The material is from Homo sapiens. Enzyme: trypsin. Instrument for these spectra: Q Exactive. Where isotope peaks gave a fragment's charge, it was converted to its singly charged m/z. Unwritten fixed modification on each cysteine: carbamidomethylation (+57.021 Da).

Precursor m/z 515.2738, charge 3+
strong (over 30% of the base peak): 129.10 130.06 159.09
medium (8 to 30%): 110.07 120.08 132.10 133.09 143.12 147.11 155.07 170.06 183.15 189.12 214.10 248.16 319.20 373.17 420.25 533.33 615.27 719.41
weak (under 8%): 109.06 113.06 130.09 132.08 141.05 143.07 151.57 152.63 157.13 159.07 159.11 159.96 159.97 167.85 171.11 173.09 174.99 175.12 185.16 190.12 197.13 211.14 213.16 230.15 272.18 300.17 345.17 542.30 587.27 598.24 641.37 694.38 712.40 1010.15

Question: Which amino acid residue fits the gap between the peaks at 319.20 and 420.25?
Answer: The gap is 101.05, which matches threonine (T), residue mass 101.05.

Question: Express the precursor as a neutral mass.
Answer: M = (m/z − 1.00728) × 3 = 1542.800 Da.

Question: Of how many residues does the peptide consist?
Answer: Length: 13 residues.

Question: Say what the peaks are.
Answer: 129.10 y1-H2O, 130.09 y1-NH3, 147.11 y1, 159.09 Imm-W, 230.15 y2-H2O, 248.16 y2, 319.20 y3, 345.17 a2, 373.17 b2, 420.25 y4, 533.33 y5, 587.27 a5, 598.24 b5-NH3, 615.27 b5, 719.41 y6

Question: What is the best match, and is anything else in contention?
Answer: WWGGQPLWITATK - 0.99

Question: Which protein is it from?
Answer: Autotaxin (ENPP2, Q13822), residues 254 to 266.

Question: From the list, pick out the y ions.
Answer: y1, y2, y3, y4, y5 and y6.

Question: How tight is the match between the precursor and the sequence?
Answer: Calculated m/z: 515.2734; error: +0.8 ppm.